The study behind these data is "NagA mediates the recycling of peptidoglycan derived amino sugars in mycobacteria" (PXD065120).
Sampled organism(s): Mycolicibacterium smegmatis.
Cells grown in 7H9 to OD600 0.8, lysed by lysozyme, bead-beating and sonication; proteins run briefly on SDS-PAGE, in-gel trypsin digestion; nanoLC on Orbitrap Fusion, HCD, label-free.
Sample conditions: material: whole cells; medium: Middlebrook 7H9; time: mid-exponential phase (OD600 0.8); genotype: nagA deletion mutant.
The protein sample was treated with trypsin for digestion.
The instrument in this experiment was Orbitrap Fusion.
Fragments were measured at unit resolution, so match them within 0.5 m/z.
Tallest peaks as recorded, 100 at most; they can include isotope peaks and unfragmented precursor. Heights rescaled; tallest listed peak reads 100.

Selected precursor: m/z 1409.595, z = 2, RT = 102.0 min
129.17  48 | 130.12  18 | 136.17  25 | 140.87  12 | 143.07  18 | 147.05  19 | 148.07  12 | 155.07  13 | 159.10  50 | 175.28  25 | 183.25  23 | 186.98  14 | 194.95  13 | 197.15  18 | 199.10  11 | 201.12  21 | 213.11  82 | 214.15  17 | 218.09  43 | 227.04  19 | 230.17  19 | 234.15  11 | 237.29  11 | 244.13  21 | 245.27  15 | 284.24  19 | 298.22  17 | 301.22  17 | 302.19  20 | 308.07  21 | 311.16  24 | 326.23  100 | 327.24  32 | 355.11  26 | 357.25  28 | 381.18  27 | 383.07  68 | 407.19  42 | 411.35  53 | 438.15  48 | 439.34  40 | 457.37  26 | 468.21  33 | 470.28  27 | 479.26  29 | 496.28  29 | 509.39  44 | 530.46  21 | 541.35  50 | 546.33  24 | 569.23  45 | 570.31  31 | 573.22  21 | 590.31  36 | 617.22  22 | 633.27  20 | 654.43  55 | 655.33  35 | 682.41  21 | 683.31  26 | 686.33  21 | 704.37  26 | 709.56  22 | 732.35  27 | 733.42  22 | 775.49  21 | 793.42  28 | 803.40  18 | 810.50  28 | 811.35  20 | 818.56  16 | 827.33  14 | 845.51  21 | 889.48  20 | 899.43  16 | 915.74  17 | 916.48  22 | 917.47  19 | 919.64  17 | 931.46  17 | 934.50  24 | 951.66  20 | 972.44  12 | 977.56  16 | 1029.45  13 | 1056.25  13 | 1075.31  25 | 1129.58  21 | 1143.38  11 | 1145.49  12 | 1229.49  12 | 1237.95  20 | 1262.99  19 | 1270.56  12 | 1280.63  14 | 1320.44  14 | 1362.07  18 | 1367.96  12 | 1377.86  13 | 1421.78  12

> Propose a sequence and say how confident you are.
LPDIGWYAPDGSEM[Oxidation]TDEDWDAGYAK - very strong, 99%

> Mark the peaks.
129.17 is y1-H2O | 136.17 is Y immonium | 147.05 is y1 | 159.10 is W immonium | 183.25 is a2 | 218.09 is y2 | 298.22 is a3 | 308.07 is b3-H2O | 326.23 is b3 | 381.18 is y3 | 411.35 is a4 | 438.15 is y4 | 496.28 is b5 | 509.39 is y5 | 654.43 is a6 | 682.41 is b6 | 709.56 is y12²⁺ | 793.42 is y7-NH3 | 810.50 is y7 | 827.33 is b7-H2O | 845.51 is b7 | 916.48 is b8 | 1270.56 is y11

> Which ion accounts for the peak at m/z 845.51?
The peak at m/z 845.51 belongs to b7, i.e. the first 7 residues (LPDIGWY), charge 1+.